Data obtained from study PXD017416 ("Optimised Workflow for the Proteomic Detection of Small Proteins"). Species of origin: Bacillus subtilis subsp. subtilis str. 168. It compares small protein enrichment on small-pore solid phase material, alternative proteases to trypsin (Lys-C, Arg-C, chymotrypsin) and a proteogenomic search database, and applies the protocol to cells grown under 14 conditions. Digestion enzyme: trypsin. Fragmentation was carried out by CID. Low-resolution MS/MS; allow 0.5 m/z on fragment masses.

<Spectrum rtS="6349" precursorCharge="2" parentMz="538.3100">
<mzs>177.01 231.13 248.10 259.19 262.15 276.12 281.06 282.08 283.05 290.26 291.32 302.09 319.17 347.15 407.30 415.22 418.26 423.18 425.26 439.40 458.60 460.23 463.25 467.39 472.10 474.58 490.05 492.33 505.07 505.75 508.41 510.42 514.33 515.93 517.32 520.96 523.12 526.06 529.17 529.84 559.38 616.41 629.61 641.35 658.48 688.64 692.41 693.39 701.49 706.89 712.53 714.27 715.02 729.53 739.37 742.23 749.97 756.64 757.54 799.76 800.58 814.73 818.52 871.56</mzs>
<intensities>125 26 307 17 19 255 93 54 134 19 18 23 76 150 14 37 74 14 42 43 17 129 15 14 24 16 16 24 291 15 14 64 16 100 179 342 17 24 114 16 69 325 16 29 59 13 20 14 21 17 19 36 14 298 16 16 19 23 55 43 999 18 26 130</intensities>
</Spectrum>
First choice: [+57.0215]-FAALVVVGDK
Confidence in the match: very likely, 85%
Alternatives: something else (long shot, 15%)
PTMs: carbamidomethylation on the N-terminus | Error: -1.8 ppm | Bonds covered: 7 of 9 | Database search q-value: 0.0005 | Source protein: Small ribosomal subunit protein uS5 (rpsE, P21467) | Position in protein: 33-42 | Protein's organism: Bacillus subtilis | Residues the ladder does not order: G8-K10
Identified fragments: 177.01 [a(1)] | 248.10 [a(2)] | 276.12 [b(2)] | 302.09 [y(3)-NH3] | 347.15 [b(3)] | 418.26 [y(4)] | 460.23 [b(4)] | 517.32 [y(5)] | 529.17 [precursor-H2O^2+] | 559.38 [b(5)] | 616.41 [y(6)] | 641.35 [b(6)-NH3] | 658.48 [b(6)] | 729.53 [y(7)] | 757.54 [b(7)] | 800.58 [y(8)] | 871.56 [y(9)]